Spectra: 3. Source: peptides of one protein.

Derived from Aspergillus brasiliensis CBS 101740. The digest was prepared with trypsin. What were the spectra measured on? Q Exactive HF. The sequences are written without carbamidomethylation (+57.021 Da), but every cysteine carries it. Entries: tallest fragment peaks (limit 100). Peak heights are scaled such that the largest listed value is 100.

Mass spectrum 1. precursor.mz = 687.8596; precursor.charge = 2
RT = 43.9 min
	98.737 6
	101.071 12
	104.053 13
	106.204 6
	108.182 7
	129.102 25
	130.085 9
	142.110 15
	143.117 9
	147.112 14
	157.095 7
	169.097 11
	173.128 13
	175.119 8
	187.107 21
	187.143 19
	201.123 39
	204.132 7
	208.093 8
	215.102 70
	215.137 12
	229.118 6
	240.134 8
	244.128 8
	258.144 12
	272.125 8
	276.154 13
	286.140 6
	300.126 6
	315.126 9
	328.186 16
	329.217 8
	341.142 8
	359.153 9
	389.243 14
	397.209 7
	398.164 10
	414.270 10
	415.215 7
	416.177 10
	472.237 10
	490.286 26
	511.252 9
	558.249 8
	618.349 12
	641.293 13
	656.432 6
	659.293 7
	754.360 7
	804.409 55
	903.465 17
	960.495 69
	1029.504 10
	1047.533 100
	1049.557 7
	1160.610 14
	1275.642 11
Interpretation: VDISGVDAQTIEK [0.99]
Peak labels: immonium Q = 101.071, y1-H2O = 129.102, y1-NH3 = 130.085, y1 = 147.112, int GV = 157.095, int IS-CO = 173.128, a2 = 187.107, int TI-CO = 187.143, int IS = 201.123, b2 = 215.102, int TI = 215.137, int DI = 229.118, int SGV = 244.128, y2-H2O = 258.144, int GVD = 272.125, y2 = 276.154, int VDA = 286.140, int DAQ = 315.126, b3 = 328.186, int SGVD = 359.153, y3 = 389.243, b4-H2O = 397.209, b4 = 415.215, int DAQT = 416.177, b5 = 472.237, y4 = 490.286, y5 = 618.349, y7 = 804.409, y8 = 903.465, y9 = 960.495, y10-H2O = 1029.504, y10 = 1047.533, y11 = 1160.610, y12 = 1275.642

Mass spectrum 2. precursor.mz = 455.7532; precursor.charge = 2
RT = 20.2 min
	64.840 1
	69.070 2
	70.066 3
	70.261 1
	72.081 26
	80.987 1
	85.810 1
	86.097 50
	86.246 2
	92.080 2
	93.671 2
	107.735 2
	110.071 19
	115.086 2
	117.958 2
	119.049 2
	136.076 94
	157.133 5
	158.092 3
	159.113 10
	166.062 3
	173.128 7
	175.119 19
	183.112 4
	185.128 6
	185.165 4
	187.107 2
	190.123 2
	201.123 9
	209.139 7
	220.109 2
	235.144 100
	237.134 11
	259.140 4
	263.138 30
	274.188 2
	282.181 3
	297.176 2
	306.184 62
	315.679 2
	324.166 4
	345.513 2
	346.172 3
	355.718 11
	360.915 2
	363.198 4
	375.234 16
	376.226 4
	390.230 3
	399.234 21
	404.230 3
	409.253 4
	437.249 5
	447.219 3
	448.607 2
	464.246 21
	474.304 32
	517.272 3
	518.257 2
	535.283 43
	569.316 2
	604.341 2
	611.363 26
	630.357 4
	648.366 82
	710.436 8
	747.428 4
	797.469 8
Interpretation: YVIATSTR [0.99]
Peak labels: immonium V = 72.081, immonium L/I = 86.097, immonium Y = 136.076, int IA-CO = 157.133, y1-NH3 = 158.092, y1 = 175.119, int IA = 185.128, a2 = 235.144, y2-NH3 = 259.140, b2 = 263.138, y6-H2O++ = 315.679, y3-NH3 = 346.172, y3 = 363.198, b3 = 376.226, y4-NH3 = 447.219, y4 = 464.246, y5-H2O = 517.272, y5-NH3 = 518.257, y5 = 535.283, y6-H2O = 630.357, y6 = 648.366, y7 = 747.428

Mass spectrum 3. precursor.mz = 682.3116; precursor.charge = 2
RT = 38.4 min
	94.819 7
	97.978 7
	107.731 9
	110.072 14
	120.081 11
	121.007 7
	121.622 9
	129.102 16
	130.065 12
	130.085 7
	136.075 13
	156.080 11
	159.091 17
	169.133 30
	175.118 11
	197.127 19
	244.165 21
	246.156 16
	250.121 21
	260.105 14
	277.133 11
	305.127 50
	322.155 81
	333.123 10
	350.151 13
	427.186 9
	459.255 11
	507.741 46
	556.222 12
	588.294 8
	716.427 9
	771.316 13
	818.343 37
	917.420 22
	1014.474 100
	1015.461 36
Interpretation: WYPVDDESQPK [0.99]
Peak labels: y1-H2O = 129.102, y1-NH3 = 130.085, immonium Y = 136.075, immonium W = 159.091, int PV-CO = 169.133, int PV = 197.127, y2 = 244.165, a2 = 322.155, b2 = 350.151, y4 = 459.255, y9++ = 507.741, int PVDDE = 556.222, y5 = 588.294, y7 = 818.343, y8 = 917.420, y9 = 1014.474

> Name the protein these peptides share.
60S ribosomal protein L6 (ASPBRDRAFT_64478, A0A1L9UQ94).

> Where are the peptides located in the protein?
WYPVDDESQPK (29-39), YVIATSTR (103-110), VDISGVDAQTIEK (111-123).

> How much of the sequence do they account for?
The peptides cover 32 of the 202 residues, i.e. 16%.